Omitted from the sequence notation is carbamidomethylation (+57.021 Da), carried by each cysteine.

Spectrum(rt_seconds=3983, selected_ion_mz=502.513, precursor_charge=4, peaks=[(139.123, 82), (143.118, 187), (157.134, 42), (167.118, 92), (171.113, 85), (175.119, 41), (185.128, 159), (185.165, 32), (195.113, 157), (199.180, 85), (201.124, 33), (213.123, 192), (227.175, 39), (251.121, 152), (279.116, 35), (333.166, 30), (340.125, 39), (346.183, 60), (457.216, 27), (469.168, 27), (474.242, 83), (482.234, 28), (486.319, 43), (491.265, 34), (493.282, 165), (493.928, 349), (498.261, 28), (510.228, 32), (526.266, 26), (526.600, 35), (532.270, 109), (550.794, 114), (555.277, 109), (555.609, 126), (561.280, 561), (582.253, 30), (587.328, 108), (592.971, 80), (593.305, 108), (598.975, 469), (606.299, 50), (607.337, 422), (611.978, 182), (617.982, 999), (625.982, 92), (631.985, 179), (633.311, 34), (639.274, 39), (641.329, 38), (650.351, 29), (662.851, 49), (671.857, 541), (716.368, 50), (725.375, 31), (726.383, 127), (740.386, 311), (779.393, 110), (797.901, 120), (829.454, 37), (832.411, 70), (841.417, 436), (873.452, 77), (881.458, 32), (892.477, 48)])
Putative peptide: [Acetyl]-LGLSDHEIDRLELQNGR
Probability: 99%
Other contenders: none close
Mods: acetylation on the N-terminus | Formula: C84H139N27O30 | Measured neutral mass: 2006.023 Da | Stretches of unproven order: N15-G16
Labelled peaks: 175.12 (y1), 346.18 (y3), 474.24 (y4), 587.33 (y5), 716.37 (y6), 829.45 (y7), 493.28 (y8²⁺), 550.79 (y9²⁺), 607.34 (y10²⁺), 671.86 (y11²⁺), 740.39 (y12²⁺), 493.93 (y12³⁺), 797.90 (y13²⁺), 532.27 (y13³⁺), 841.42 (y14²⁺), 561.28 (y14³⁺), 598.98 (y15³⁺), 617.98 (y16³⁺), 213.12 (b2), 333.17 (b6²⁺), 457.22 (y4-NH3), 662.85 (y11-H2O²⁺), 832.41 (y14-H2O²⁺), 195.11 (b2-H2O), 185.13 (a2), 498.26 (p-NH3⁴⁺), 143.12 (internal GL-CO), 171.11 (internal GL), 201.12 (internal LS), 340.13 (internal SDH), 469.17 (internal SDHE)

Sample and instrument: The biological material was derived from Homo sapiens. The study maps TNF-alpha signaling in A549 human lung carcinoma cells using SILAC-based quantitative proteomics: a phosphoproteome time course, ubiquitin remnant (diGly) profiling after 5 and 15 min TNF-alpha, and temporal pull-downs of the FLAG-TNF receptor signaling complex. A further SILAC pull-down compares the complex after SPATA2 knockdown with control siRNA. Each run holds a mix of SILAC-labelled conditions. Experimental condition: strain: A549; material: cells; treatment: TNF-alpha; extract: FLAG-TNF receptor complex pull-down, in-gel digestion; method: SILAC labelling; fraction: 5. Digested with trypsin. Fragment ions were generated by HCD.